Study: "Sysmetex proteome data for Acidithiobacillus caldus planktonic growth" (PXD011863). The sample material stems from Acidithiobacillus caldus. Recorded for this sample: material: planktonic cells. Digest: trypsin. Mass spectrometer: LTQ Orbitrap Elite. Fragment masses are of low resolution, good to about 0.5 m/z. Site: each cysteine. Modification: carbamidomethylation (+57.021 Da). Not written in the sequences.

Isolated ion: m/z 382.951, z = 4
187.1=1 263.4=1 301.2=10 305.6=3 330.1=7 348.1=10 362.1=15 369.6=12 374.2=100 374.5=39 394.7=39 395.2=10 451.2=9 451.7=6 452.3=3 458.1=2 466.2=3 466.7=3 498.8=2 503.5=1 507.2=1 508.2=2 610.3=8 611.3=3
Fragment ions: 374.2 -> y3, 394.7 -> y6++, 451.2 -> y7++
Top hit: EVRENLEREAQR, probability 0.99
Mods: none | Explained intensity: 51% | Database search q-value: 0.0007 | Order taken from the database: E1-N5, E7-E9, A10-R12